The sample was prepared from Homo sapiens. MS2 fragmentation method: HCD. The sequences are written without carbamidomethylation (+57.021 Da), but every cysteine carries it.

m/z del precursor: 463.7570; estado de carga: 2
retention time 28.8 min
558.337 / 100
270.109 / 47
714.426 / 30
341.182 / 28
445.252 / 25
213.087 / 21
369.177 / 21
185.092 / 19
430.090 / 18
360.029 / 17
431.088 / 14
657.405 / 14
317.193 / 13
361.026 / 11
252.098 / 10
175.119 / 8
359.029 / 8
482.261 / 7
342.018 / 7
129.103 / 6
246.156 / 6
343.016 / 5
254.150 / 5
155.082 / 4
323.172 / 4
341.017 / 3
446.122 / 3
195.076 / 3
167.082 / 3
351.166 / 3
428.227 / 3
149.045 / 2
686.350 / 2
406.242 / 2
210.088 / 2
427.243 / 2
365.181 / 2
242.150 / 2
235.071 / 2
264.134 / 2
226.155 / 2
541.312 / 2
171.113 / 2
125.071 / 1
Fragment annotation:
  558.337 y5
  270.109 b3
  714.426 y7
  341.182 a4
  445.252 y4
  213.087 b2
  369.177 b4
  185.092 a2
  657.405 y6
  317.193 y3
  252.098 b3-H2O
  175.119 y1
  482.261 b5
  246.156 y2
  254.150 int(PGV)
  155.082 int(PG)
  195.076 b2-H2O
  351.166 b4-H2O
  428.227 y4-NH3
  406.242 y8 2+
  427.243 y4-H2O
  242.150 int(LQ)
  541.312 y5-NH3
Top candidate: DPGVLQAAR
Reliability: very high
Other contenders: nothing close
PTMs: none | Precursor mass error: +1.4 ppm | Intensity explained: 76% | Protein's organism: Homo sapiens